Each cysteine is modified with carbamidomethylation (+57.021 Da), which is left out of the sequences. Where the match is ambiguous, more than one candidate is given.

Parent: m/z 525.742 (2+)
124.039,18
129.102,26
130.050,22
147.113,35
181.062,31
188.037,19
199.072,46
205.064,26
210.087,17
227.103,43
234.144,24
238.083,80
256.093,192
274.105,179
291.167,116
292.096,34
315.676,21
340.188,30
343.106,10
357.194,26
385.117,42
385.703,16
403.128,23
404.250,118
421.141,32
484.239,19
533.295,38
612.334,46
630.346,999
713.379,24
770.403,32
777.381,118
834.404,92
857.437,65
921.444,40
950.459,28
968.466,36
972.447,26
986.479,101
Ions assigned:
y1-H2O	129.102
b1	130.050
y1	147.113
b2-H2O	199.072
internal GM[+15.9949]	205.064
internal PE	227.103
y2	234.144
b3-H2O	256.093
b3	274.105
y3	291.167
internal SGM[+15.9949]	292.096
y6^2	315.676
internal PEL	340.188
b4-H2O	403.128
y4	404.250
b4	421.141
internal PELGS	484.239
y5	533.295
y6-H2O	612.334
y6	630.346
y7-CH4SO	713.379
y8-CH4SO	770.403
y7	777.381
y8	834.404
y9-CH4SO	857.437
y9	921.444
Rank 1: [+42.0106]-SSGM[+15.9949]PELGSK 99%
Matched intensity: 84%
Backbone bonds with an ion: 9 of 9
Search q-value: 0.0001

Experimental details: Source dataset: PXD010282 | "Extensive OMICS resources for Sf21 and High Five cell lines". Species listed for the study: Spodoptera frugiperda and Trichoplusia ni. The proteins were cleaved with trypsin. Note that fragments of known charge are reported as if singly charged.